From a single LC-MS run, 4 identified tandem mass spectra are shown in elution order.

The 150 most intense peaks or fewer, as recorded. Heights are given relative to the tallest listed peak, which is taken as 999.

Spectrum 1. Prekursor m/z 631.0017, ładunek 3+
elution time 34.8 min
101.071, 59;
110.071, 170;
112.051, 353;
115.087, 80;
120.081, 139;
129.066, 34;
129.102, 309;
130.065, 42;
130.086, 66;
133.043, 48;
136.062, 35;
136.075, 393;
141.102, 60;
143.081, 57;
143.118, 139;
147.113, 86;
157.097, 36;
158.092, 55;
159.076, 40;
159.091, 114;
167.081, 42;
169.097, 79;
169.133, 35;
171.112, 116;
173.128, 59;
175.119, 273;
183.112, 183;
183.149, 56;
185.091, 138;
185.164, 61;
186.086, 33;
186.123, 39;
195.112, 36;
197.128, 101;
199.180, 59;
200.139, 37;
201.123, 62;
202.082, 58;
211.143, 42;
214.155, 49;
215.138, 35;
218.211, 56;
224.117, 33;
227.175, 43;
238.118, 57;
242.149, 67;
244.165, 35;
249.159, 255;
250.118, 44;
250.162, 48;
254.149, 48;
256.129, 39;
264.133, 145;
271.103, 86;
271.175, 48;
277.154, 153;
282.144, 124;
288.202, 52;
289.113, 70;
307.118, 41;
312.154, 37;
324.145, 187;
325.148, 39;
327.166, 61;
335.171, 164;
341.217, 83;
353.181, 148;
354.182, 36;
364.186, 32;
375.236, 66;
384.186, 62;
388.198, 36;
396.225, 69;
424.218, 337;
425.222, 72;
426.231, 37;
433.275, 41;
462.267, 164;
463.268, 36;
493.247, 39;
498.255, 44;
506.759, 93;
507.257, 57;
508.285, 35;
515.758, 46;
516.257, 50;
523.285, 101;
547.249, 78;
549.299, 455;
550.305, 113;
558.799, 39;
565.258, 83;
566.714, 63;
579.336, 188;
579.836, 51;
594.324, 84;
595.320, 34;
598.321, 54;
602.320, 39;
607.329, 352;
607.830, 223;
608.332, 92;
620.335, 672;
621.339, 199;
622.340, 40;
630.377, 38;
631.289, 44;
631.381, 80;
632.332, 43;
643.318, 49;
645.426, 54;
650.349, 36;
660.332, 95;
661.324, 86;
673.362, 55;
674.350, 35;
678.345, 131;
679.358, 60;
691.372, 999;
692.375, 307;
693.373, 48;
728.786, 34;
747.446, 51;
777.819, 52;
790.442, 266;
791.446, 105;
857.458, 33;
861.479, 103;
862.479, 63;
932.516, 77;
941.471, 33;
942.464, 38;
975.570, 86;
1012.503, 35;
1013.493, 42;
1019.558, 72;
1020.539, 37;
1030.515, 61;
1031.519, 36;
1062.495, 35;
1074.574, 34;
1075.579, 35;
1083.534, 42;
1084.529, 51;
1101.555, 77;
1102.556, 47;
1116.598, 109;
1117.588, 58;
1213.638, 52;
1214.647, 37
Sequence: IYSNSLPPSAAVAASSSLR (confidence 99%)
Mass error: -0.8 ppm
Bond coverage: 15 of 18
Matched peaks: 115.09 = internal AA-28; 136.08 = Y immonium; 143.08 = internal AA; 143.12 = internal AV-28; 157.10 = internal PS-28; 158.09 = y1-17; 159.08 = internal SA; 167.08 = internal PS-18; 171.11 = internal AV; 173.13 = internal SL-28; 175.12 = y1; 183.11 = internal SL-18; 183.15 = internal LP-28; 185.09 = internal PS; 195.11 = internal PP; 201.12 = internal SL; 202.08 = internal SN; 211.14 = internal LP; 238.12 = internal PSA-18; 242.15 = internal AAV; 249.16 = a2; 250.16 = a2 M+1; 256.13 = internal PSA; 264.13 = internal PPS-18; 271.10 = internal SNS-18; 271.18 = y2-17; 277.15 = b2; 282.14 = internal PPS; 288.20 = y2; 289.11 = internal SNS; 327.17 = internal PSAA; 353.18 = internal PPSA; 354.18 = internal PPSA M+1; 364.19 = b3; 375.24 = y3; 424.22 = internal PPSAA; 425.22 = internal PPSAA M+1; 426.23 = internal PSAAV; 462.27 = y4; 463.27 = y4 M+1; 523.29 = internal PPSAAV; 547.25 = b5-18; 549.30 = y5; 550.31 = y5 M+1; 558.80 = y12(2+); 565.26 = b5; 598.32 = y13-18(2+); 602.32 = y6-18; 607.33 = y13(2+); 607.83 = y13(2+) M+1; 608.33 = y13(2+) M+2; 620.34 = y6; 621.34 = y6 M+1; 622.34 = y6 M+2; 650.35 = a6; 660.33 = b6-18; 661.32 = b6-17; 673.36 = y7-18; 674.35 = y7-17; 678.35 = b6; 691.37 = y7; 692.38 = y7 M+1; 693.37 = y7 M+2; 790.44 = y8; 791.45 = y8 M+1; 861.48 = y9; 862.48 = y9 M+1; 932.52 = y10; 941.47 = b9-18; 942.46 = b9-17; 1012.50 = b10-18; 1013.49 = b10-17; 1030.52 = b10; 1031.52 = b10 M+1; 1083.53 = b11-18; 1084.53 = b11-17; 1101.56 = b11; 1102.56 = b11 M+1; 1116.60 = y12

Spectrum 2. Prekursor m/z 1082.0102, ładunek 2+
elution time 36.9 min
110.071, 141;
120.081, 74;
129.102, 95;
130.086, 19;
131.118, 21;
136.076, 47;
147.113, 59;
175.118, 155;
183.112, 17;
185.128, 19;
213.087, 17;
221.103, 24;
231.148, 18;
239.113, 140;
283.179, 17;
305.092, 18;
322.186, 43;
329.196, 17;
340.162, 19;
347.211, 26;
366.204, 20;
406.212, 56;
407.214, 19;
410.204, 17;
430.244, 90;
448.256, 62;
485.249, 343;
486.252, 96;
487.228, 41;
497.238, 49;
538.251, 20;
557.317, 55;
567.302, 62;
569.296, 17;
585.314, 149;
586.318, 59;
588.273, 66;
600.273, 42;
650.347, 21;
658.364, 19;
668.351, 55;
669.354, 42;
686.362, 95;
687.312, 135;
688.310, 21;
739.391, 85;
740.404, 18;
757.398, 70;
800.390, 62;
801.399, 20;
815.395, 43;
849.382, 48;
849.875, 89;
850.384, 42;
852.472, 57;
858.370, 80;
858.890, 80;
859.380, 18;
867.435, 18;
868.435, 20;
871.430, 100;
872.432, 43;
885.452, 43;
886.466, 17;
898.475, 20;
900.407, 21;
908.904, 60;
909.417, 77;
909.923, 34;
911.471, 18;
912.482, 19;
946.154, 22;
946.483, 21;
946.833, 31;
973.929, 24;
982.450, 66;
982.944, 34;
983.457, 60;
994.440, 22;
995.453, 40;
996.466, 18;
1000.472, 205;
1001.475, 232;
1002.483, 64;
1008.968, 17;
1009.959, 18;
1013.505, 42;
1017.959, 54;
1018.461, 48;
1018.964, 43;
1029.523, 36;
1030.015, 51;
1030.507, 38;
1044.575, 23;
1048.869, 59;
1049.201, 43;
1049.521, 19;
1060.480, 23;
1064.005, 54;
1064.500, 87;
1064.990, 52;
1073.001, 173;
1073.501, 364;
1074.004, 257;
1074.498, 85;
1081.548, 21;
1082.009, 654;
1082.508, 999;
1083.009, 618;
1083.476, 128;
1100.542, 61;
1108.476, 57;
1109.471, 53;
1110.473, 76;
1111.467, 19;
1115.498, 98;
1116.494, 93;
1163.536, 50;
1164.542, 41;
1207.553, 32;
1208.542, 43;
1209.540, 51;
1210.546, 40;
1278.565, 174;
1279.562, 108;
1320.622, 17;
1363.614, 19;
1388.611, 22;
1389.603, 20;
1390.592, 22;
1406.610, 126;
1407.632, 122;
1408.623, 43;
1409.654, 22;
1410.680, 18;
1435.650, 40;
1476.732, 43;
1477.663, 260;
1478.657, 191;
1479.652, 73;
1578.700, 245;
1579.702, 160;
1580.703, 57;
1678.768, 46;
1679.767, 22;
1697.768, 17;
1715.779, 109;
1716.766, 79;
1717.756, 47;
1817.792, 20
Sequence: KAFTHTAQYDEAISDYFR (confidence 99%)
Mass error: -0.5 ppm
Bond coverage: 17 of 17
Matched peaks: 110.07 = H immonium; 120.08 = F immonium; 136.08 = Y immonium; 175.12 = y1; 183.11 = b2-17; 185.13 = internal AI; 221.10 = internal TH-18; 239.11 = internal TH; 322.19 = y2; 329.20 = b3-18; 340.16 = internal THT; 347.21 = b3; 430.24 = b4-18; 448.26 = b4; 485.25 = y3; 486.25 = y3 M+1; 487.23 = internal FTHT; 557.32 = a5; 567.30 = b5-18; 585.31 = b5; 586.32 = b5 M+1; 600.27 = y4; 658.36 = a6; 668.35 = b6-18; 669.35 = b6-18 M+1; 686.36 = b6; 687.31 = y5; 688.31 = y5 M+1; 739.39 = b7-18; 757.40 = b7; 800.39 = y6; 801.40 = y6 M+1; 849.38 = y14-18(2+); 849.88 = y14-17(2+); 850.38 = y14-17(2+) M+1; 858.37 = y14(2+); 867.44 = b8-18; 868.44 = b8-17; 871.43 = y7; 872.43 = y7 M+1; 885.45 = b8; 900.41 = y15-17(2+); 908.90 = y15(2+); 973.93 = y16-17(2+); 982.45 = y16(2+); 982.94 = y16(2+) M+1; 1000.47 = y8; 1001.48 = y8 M+1; 1002.48 = y8 M+2; 1008.97 = y17-18(2+); 1017.96 = y17(2+); 1018.46 = y17(2+) M+1; 1018.96 = y17(2+) M+2; 1073.00 = prec-18(2+); 1073.50 = prec-17(2+); 1074.00 = prec-17(2+) M+1; 1074.50 = prec-17(2+) M+2; 1082.01 = prec(2+); 1082.51 = prec(2+) M+1; 1083.01 = prec(2+) M+2; 1115.50 = y9; 1116.49 = y9 M+1; 1163.54 = b10; 1164.54 = b10 M+1; 1278.57 = y10; 1279.56 = y10 M+1; 1363.61 = b12; 1388.61 = y11-18; 1389.60 = y11-18 M+1; 1406.61 = y11; 1476.73 = b13; 1477.66 = y12; 1478.66 = y12 M+1; 1479.65 = y12 M+2; 1578.70 = y13; 1579.70 = y13 M+1; 1580.70 = y13 M+2; 1678.77 = b15; 1679.77 = b15 M+1; 1697.77 = y14-18; 1715.78 = y14

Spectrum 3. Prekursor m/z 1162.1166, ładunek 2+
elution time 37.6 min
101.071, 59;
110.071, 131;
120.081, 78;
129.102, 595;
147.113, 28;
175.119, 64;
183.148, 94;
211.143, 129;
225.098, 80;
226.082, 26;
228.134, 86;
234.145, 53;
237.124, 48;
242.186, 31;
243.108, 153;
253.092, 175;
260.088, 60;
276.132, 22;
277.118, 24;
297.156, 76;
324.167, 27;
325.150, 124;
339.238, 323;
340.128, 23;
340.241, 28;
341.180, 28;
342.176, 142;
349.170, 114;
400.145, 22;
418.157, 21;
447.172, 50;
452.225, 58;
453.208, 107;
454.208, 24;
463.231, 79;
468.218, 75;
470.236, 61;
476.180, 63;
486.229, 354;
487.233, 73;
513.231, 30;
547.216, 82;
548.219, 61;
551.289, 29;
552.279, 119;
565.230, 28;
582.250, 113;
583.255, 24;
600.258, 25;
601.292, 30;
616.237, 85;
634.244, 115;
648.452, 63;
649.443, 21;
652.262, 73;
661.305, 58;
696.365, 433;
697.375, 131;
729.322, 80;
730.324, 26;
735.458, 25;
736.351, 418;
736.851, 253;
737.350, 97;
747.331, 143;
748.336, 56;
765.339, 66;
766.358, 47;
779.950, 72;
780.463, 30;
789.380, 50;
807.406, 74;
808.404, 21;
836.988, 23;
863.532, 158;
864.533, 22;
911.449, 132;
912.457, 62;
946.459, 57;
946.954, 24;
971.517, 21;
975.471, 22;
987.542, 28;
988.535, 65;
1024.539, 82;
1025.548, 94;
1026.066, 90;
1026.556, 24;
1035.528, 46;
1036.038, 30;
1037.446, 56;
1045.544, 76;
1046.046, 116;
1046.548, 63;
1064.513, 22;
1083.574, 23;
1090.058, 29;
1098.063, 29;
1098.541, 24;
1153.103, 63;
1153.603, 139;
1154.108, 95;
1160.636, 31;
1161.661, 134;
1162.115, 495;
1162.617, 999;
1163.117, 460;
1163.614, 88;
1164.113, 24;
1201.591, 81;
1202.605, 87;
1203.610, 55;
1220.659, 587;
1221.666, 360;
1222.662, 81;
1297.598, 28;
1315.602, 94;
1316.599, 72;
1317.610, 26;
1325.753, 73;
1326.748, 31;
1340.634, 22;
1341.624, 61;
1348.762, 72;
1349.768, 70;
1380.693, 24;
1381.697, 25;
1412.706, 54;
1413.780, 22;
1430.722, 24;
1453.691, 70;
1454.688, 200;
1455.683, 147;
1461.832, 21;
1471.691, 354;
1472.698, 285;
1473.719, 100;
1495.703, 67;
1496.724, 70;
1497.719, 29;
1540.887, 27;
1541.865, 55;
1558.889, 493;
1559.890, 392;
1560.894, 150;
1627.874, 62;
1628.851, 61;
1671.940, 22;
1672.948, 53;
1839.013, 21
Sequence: ASDGSFSLPLKPVISQPIHDSK (confidence 99%)
Mass error: -1.4 ppm
Bond coverage: 14 of 21
Matched peaks: 101.07 = Q immonium; 110.07 = H immonium; 120.08 = F immonium; 129.10 = y1-18; 147.11 = y1; 234.15 = y2; 260.09 = internal SDG; 339.24 = internal PLK; 340.24 = internal PLK M+1; 349.17 = y3; 400.15 = b5-18; 418.16 = b5; 453.21 = internal IHDS; 454.21 = internal IHDS M+1; 463.23 = internal PIHD; 468.22 = y4-18; 486.23 = y4; 487.23 = y4 M+1; 547.22 = b6-18; 548.22 = b6-18 M+1; 565.23 = b6; 634.24 = b7-18; 652.26 = b7; 696.37 = y6; 747.33 = b8-18; 748.34 = b8-18 M+1; 765.34 = b8; 779.95 = y14(2+); 807.41 = y7-17; 808.40 = y7-17 M+1; 911.45 = y8; 912.46 = y8 M+1; 975.47 = b10; 988.54 = y18-17(2+); 1024.54 = y9; 1025.55 = y9 M+1; 1026.56 = y9 M+2; 1045.54 = b20(2+); 1046.05 = b20(2+) M+1; 1046.55 = b20(2+) M+2; 1153.10 = prec-18(2+); 1153.60 = prec-17(2+); 1154.11 = prec-17(2+) M+1; 1162.12 = prec(2+); 1162.62 = prec(2+) M+1; 1163.12 = prec(2+) M+2; 1163.61 = prec(2+) M+3; 1220.66 = y11; 1221.67 = y11 M+1; 1222.66 = y11 M+2; 1348.76 = y12; 1349.77 = y12 M+1; 1461.83 = y13; 1540.89 = y14-18; 1541.87 = y14-17; 1558.89 = y14; 1559.89 = y14 M+1; 1560.89 = y14 M+2; 1627.87 = b16

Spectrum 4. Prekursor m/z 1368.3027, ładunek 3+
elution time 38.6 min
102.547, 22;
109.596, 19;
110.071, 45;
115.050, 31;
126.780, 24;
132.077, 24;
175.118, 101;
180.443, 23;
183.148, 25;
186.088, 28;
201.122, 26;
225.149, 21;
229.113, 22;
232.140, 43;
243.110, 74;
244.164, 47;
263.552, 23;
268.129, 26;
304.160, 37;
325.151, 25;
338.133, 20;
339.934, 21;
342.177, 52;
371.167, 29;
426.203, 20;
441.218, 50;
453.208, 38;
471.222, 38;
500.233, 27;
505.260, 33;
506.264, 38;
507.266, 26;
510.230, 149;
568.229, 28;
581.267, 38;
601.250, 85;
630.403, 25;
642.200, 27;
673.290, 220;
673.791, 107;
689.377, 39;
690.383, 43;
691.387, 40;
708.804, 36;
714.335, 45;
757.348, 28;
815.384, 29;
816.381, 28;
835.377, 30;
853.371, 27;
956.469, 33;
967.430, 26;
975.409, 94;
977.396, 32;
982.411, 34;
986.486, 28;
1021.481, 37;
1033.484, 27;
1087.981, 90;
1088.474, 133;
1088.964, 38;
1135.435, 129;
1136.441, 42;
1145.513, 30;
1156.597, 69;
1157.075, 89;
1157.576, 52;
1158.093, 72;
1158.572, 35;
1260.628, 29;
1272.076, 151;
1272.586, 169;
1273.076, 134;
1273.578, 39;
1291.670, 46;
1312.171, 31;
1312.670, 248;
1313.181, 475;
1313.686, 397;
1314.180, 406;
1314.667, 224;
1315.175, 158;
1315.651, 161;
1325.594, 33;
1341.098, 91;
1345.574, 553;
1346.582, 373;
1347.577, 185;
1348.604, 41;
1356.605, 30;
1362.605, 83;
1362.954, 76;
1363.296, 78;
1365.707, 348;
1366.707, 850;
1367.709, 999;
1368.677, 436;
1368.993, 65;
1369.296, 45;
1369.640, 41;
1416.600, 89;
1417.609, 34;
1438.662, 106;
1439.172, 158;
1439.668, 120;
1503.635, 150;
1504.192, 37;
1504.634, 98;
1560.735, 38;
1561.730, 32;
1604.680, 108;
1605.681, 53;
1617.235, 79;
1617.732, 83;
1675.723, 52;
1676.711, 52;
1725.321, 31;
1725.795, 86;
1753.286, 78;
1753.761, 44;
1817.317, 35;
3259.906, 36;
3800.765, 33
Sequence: EVGGQGAGNTGGLEPVHPASLPDSSLATSAPLC[Carbamidomethyl]C[Carbamidomethyl]TLC[Carbamidomethyl]HER (confidence 90%)
Mass error: -1.9 ppm
Bond coverage: 18 of 39
Matched peaks: 110.07 = H immonium; 115.05 = internal GG; 175.12 = y1; 186.09 = internal GQ; 201.12 = a2; 229.11 = b2; 243.11 = internal GGQ; 268.13 = b3-18; 304.16 = y2; 325.15 = b4-18; 342.18 = internal VGGQ; 441.22 = y3; 453.21 = b5-18; 471.22 = b5; 500.23 = internal PDSSL; 510.23 = b6-18; 568.23 = y8(2+); 581.27 = b7-18; 601.25 = y4; 673.29 = y10(2+); 673.79 = y10(2+) M+1; 708.80 = y11(2+); 714.34 = y5; 815.38 = y6; 816.38 = y6 M+1; 853.37 = b10-18; 956.47 = b21-17(2+); 967.43 = b12-18; 975.41 = y7; 1087.98 = y19(2+); 1088.47 = y19(2+) M+1; 1135.44 = y8; 1136.44 = y8 M+1; 1272.08 = y23(2+); 1272.59 = y23(2+) M+1; 1345.57 = y10; 1346.58 = y10 M+1; 1347.58 = y10 M+2; 1362.61 = prec-17(3+); 1416.60 = y11; 1417.61 = y11 M+1; 1438.66 = y26(2+); 1439.17 = y26(2+) M+1; 1439.67 = y26(2+) M+2; 1503.64 = y12; 1504.63 = y12 M+1; 1560.74 = b17; 1561.73 = b17 M+1; 1604.68 = y13; 1605.68 = y13 M+1; 1675.72 = y14; 3800.77 = y37-17

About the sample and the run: Sample from Homo sapiens. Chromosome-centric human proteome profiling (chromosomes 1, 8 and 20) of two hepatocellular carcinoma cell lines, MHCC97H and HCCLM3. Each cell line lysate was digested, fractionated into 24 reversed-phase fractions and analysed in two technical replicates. Experimental condition: run type: fraction series; strain: MHCC97H; material: cells; health: hepatocellular carcinoma; method: Q Exactive, data-dependent LC-MS/MS. For these spectra the fragmentation method was HCD.